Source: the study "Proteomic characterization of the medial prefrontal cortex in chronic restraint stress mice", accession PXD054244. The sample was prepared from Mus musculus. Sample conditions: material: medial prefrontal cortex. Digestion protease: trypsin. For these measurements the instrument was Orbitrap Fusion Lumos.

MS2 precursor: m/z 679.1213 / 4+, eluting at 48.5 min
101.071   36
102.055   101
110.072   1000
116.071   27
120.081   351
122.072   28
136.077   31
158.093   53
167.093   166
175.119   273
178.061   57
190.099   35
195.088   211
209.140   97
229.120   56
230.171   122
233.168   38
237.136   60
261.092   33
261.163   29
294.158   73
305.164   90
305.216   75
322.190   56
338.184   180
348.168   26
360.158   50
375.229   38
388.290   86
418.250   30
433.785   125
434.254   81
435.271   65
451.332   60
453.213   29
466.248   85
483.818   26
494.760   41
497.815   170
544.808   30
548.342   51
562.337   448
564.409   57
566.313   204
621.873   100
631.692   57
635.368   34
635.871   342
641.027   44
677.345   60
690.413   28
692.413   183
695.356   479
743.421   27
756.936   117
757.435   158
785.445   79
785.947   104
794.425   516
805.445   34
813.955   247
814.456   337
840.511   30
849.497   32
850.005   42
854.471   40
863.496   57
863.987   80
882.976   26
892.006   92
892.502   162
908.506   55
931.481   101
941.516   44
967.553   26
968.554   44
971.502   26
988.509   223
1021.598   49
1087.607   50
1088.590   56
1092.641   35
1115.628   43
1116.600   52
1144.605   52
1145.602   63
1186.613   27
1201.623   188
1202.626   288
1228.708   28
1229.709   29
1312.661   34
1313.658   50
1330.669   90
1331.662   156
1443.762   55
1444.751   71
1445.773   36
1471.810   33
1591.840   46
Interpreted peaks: immonium H 110.072, y6 794.425, y5 695.356, b4 2+ 562.337, immonium F 120.081, b5 2+ 635.871, b9 2+ 13C 814.456, y1 175.119, b9 2+ 813.955, y8 988.509, int GH 195.088, y4 566.313, y11 1201.623, b6 2+ 692.413, b3 2+ 497.815, int GH-CO 167.093, b11 2+ 13C 892.502, b7 2+ 13C 757.435, b2 2+ 433.785, b7 2+ 756.936, b8 2+ 13C 785.947, immonium E 102.055, y7 931.481, int HV-CO 209.140, b11 2+ 892.006, y12 1330.669, y2-NH3 305.164, y7 2+ 466.248, b1 434.254, b8 2+ 785.445, whole tag 305.216, int VGH 294.158, y3 435.271, y10 13C 1145.602, y5-H2O 677.345, int HV 237.136, b10 2+ 863.496, y2 322.190, int VE 229.120, y13 1443.762, y1-NH3 158.093, y10 1144.605, int VEM 360.158, y12-H2O 13C 1313.658, y8 2+ 494.760, int FL-CO 233.168, immonium Q 101.071, b9-NH3 2+ 805.445, y12-H2O 1312.661, int EM 261.092, y3-NH3 418.250, int FL 261.163, int K[TMTpro]QE 690.413
Best candidate: [TMTpro]-EK[TMTpro]QEFLEGGVGHVEMLFR, firm, 99%
Chemical formula: C110[13C]14H195N27[15N]4O34S; Calculated mass: 2712.4555 Da; Share of listed intensity explained: 75%; Backbone bonds with an ion: 17 of 17; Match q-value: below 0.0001; Source protein: WD repeat domain phosphoinositide-interacting protein 3 (Wdr45b, Q9CR39); Position in protein: 45-62; Precursor neutral mass: 2712.456 Da; Order taken from the database: none